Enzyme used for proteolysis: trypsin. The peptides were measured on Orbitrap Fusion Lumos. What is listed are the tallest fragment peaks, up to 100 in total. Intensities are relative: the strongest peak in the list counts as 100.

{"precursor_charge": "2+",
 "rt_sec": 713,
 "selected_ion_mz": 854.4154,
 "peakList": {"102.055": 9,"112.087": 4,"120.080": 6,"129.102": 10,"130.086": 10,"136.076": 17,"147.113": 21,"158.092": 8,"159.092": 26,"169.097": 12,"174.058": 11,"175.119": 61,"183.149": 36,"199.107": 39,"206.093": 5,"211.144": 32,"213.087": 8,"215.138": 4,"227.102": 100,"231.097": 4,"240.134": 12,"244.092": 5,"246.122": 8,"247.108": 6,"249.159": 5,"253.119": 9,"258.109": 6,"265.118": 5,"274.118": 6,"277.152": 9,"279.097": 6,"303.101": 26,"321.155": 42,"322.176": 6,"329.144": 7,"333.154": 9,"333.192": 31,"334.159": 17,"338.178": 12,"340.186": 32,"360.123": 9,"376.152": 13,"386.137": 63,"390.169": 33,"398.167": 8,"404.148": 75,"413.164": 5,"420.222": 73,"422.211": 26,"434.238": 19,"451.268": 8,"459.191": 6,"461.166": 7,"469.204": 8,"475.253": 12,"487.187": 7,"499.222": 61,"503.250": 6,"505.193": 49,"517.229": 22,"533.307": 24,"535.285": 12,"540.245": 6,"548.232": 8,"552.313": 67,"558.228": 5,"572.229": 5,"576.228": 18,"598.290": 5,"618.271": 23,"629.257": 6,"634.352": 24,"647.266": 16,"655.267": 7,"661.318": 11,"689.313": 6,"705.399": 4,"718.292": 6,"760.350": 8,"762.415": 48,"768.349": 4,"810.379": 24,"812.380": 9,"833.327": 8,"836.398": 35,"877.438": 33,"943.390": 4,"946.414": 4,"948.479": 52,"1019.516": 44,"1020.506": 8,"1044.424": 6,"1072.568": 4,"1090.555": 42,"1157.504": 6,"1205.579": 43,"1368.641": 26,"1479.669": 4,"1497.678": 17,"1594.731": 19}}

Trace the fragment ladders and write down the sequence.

Since the precursor at m/z 854.4154 has charge 2+, its neutral mass is 1706.816 Da.

y ions, from the C-terminus, starting at water plus a proton (19.018):
y1 147.113: +128.095 = K
y2 333.192: +186.079 = W
y3 420.222: +87.030 = S
y4 533.307: +113.085 = L/I
y5 634.352: +101.045 = T
y6 705.399: +71.047 = A
y7 762.415: +57.016 = G
y8 877.438: +115.023 = D
y9 948.479: +71.041 = A
y10 1019.516: +71.037 = A
y11 1090.555: +71.039 = A
y12 1205.579: +115.024 = D
y13 1368.641: +163.062 = Y
y14 1497.678: +129.037 = E
y15 1594.731: +97.053 = P
Gap between the last y ion and the whole peptide (MH+): 113.09 = L/I

The b-ion series, read from the N-terminus, with a start of 1.007 (one proton):
b2 211.144: +210.137 = perhaps L/I + P (order unknown)
b3 340.186: +129.042 = E
b4 503.250: +163.064 = Y
b5 618.271: +115.021 = D
b6 689.313: +71.042 = A
b7 760.350: +71.037 = A
b? 946.414: +186.064 = perhaps W, or A + D, or E + G (order unknown)

So the match is LPEYDAAADGATISWK, and its mass works out to 1706.815 Da. Caveat: nothing in these steps tells L from I.

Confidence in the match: 0.99
Interpreted peaks: 420.22 y3 | 948.48 y9 | 505.19 int PEYD | 762.42 y7 | 1019.52 y10 | 1205.58 y12 | 1090.56 y11 | 183.15 a2 | 390.17 int PEY | 877.44 y8 | 211.14 b2 | 340.19 b3 | 333.19 y2 | 1368.64 y13 | 159.09 imm(W) | 634.35 y5 | 533.31 y4 | 618.27 b5 | 147.11 y1 | 1594.73 y15 | 576.23 int PEYDA | 1497.68 y14 | 136.08 imm(Y) | 647.27 int PEYDAA | 475.25 a4 | 661.32 a6 | 130.09 y1-NH3 | 129.10 y1-H2O | 102.06 imm(E) | 760.35 b7 | 329.14 int DAAA | 258.11 int DAA | 503.25 b4 | 1157.50 b12-H2O | 322.18 b3-H2O | 689.31 b6 | 244.09 int ADG | 946.41 b9 | 1479.67 y14-H2O | 705.40 y6